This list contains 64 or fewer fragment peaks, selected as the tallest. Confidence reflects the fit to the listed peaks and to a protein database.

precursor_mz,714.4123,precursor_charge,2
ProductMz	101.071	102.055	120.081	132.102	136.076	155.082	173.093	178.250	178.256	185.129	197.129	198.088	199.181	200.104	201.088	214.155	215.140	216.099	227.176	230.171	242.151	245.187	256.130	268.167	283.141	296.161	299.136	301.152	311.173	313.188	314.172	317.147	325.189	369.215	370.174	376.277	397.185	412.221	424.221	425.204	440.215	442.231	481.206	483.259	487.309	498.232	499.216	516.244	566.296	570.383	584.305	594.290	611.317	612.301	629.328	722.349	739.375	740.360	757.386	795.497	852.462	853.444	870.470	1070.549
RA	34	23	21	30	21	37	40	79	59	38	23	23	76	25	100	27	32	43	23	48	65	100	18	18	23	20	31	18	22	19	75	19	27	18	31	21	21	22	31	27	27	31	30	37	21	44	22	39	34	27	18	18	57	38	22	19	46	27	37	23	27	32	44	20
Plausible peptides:
- GAATNTIQIAELLL, probability 0.99
Elemental formula: C63H110N16O21; Calculated monoisotopic mass: 1426.8031 Da; Protein: Aspartate-semialdehyde dehydrogenase (asd, B8FQZ0); Protein positions: 316-329
What each peak is: {"101.071": "a2", "102.055": "Imm-E", "132.102": "y1", "200.104": "b3", "227.176": "y2-H2O", "245.187": "y2", "283.141": "b4-H2O", "296.161": "internal IAE-H2O", "299.136": "internal TNT-H2O", "301.152": "b4", "313.188": "internal QIA", "314.172": "internal IAE", "317.147": "internal TNT", "397.185": "b5-H2O", "442.231": "internal QIAE", "487.309": "y4", "498.232": "b6-H2O", "499.216": "b6-NH3", "516.244": "b6", "611.317": "b7-H2O", "612.301": "b7-NH3", "629.328": "b7", "739.375": "b8-H2O", "740.360": "b8-NH3", "757.386": "b8", "852.462": "b9-H2O", "853.444": "b9-NH3", "870.470": "b9", "1070.549": "b11"}

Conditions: Organism of origin: Desulfitobacterium hafniense DCB-2. Sample conditions: strain: DCB-2; material: cells; extract: OFF-Gel peptide fraction; fraction: 01. The enzyme used for digestion was trypsin. Note that the data were acquired on Orbitrap Fusion Lumos with HCD fragmentation.